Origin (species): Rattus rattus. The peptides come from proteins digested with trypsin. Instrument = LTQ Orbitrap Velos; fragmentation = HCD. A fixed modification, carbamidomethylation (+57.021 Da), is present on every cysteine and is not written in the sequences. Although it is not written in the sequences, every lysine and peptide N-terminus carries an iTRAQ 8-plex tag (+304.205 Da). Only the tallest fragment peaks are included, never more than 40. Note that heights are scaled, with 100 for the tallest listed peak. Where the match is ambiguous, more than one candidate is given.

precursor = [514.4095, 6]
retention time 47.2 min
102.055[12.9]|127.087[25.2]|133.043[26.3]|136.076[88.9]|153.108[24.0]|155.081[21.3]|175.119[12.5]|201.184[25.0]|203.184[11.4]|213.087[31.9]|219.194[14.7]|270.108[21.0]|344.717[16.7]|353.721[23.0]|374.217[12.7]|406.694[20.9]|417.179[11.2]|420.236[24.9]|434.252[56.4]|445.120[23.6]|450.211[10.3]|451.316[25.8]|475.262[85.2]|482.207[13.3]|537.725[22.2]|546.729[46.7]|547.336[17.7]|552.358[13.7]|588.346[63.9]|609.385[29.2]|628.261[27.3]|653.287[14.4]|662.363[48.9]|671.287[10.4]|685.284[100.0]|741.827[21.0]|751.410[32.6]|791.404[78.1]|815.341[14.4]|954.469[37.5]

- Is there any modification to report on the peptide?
  Yes, the following: oxidation on M2 and oxidation on M11.

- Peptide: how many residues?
  22 residues.

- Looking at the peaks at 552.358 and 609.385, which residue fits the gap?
  With a residue mass of 57.021, glycine (G) matches the gap of 57.027.

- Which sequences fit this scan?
  DM(ox)HGDSEYNIM(ox)FGPDICGPGTK - firm, 99%

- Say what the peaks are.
  102.055 = immonium E; 127.087 = internal GP-CO; 133.043 = immonium C(cam); 136.076 = immonium Y; 155.081 = internal GP; 213.087 = internal PD; 270.108 = internal GPD; 344.717 = y4-H2O++; 353.721 = y4++; 417.179 = internal FGPD; 420.236 = b1; 451.316 = y1; 482.207 = b6++; 537.725 = b7-H2O++; 546.729 = b7++; 552.358 = y2; 609.385 = y3; 628.261 = b8++; 685.284 = b9++; 741.827 = b10++; 815.341 = b11++

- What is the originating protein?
  Calreticulin (Calr, P18418, Rattus norvegicus), residues 121 to 142.

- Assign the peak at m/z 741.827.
  At m/z 741.827: b10++, corresponding to the first 10 residues (DMHGDSEYNI), charge 2+.